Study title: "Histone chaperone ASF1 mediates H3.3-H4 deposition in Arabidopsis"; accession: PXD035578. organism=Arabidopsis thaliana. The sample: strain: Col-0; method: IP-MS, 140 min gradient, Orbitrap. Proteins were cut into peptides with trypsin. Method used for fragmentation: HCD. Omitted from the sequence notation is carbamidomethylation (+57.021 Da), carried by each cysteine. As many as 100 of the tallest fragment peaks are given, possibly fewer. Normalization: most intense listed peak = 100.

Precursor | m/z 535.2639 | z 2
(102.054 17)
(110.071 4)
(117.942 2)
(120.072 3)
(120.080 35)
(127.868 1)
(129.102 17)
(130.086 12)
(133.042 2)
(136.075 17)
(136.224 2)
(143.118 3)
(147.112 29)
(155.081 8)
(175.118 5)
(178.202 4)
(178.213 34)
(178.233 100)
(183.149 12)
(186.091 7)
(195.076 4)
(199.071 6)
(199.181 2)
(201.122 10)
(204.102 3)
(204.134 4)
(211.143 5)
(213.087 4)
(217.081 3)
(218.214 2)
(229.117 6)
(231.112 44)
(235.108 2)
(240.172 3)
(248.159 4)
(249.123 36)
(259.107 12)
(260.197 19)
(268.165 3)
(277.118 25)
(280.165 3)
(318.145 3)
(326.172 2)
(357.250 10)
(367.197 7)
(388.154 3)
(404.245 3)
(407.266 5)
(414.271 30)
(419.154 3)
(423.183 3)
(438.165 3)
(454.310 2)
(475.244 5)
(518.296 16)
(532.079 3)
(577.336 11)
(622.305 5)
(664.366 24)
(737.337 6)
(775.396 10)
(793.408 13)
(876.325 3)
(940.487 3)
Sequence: EFESYGPIK (confident)
Mods: none
Elemental formula: C50H72N10O16
Calculated mass: 1068.5128 Da
Precursor error: +0.4 ppm
Backbone bonds with an ion: 7 of 8
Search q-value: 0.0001
Order not fixed by the main ion series: E1-F2
Interpreted peaks: a1 102.054; Imm-F 120.080; y1-H2O 129.102; y1-NH3 130.086; Imm-Y 136.075; y1 147.112; int. GP 155.081; int. PI-CO 183.149; int. ES-H2O 199.071; int. PI 211.143; int. ES 217.081; a2 249.123; b2-H2O 259.107; y2 260.197; int. GPI 268.165; b2 277.118; int. YGP 318.145; y3 357.250; b3-H2O 388.154; y4 414.271; y5 577.336; y6 664.366; y7-H2O 775.396; y7 793.408